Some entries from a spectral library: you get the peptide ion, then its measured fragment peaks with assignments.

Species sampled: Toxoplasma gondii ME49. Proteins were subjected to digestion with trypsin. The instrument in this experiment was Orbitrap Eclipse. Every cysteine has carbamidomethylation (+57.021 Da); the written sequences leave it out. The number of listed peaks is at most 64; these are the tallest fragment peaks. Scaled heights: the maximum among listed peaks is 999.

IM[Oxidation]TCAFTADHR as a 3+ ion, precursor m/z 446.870
312.18 : 999 y2
120.08 : 561 F immonium
599.29 : 366 y5
579.34 : 313
175.12 : 278 y1
129.10 : 243
746.36 : 234 y6
180.10 : 222
498.24 : 201 y4
737.40 : 186
824.44 : 183
817.40 : 175 y7
680.34 : 170
290.17 : 167
201.12 : 159
895.48 : 153
185.16 : 150
485.75 : 147
593.35 : 131
801.43 : 122
643.88 : 121
261.13 : 119 b2
427.20 : 116 y3
159.08 : 116
110.07 : 110 H immonium
644.36 : 109
708.40 : 108
765.91 : 99
460.79 : 98
524.82 : 95
141.07 : 95
977.43 : 91 y8
345.22 : 87
262.08 : 83
191.12 : 82
129.07 : 80
242.11 : 80
482.29 : 78
147.11 : 77
674.41 : 75
728.36 : 72 y6-H2O
216.10 : 71
873.44 : 69
229.12 : 67
331.12 : 67
300.15 : 66 y5++
579.83 : 66
187.07 : 65
198.09 : 64
244.17 : 64
403.72 : 61
510.94 : 58
466.60 : 57
199.07 : 57
119.08 : 56
412.72 : 55
235.12 : 55
241.64 : 55
399.19 : 54
610.41 : 54
701.87 : 53
249.09 : 53
232.07 : 52
131.08 : 52
Confidence in the match: 99%

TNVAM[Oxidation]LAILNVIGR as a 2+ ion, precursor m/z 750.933
855.54 : 999 y8
216.10 : 709 b2
968.62 : 650 y9
784.51 : 635 y7
1122.70 : 543 y11-CH4SO
671.42 : 491 y6
1186.70 : 487 y11
1003.52 : 442
890.44 : 414
1115.66 : 398 y10
1051.66 : 353 y10-CH4SO
1203.64 : 348
315.17 : 310 b3
558.34 : 239 y5
1116.61 : 218
759.40 : 205
646.32 : 147 b6
718.94 : 138 precursor-CH4SO++
531.29 : 125
232.14 : 123 y2
386.20 : 121 b4
367.20 : 116
345.22 : 115 y3
1285.77 : 110 y12
1316.72 : 96
185.09 : 93
717.36 : 91 b7
533.24 : 89 b5
1221.77 : 88 y12-CH4SO
175.12 : 85 y1
385.21 : 80
480.28 : 78
298.18 : 75
611.38 : 74
280.17 : 61
120.08 : 60
444.30 : 60 y4
332.16 : 59 internal-AM[Oxidation]L
653.36 : 56 b7-CH4SO
157.10 : 54
219.08 : 52 internal-AM[Oxidation]
318.15 : 50 internal-VAM[Oxidation]
830.45 : 49 b8
515.23 : 46 b5-H2O
201.12 : 46
629.29 : 44 b6-NH3
516.21 : 44 b5-NH3
700.34 : 42
498.29 : 42
813.41 : 41 b8-NH3
582.32 : 41
618.33 : 41 a6
1410.77 : 38
214.12 : 36 internal-NV
601.30 : 36
1196.67 : 36
1134.54 : 36
183.15 : 35
211.14 : 34
369.18 : 32 b4-NH3
452.29 : 28
403.20 : 28 internal-AM[Oxidation]LA
172.07 : 28
136.08 : 28
Confidence in the match: 99%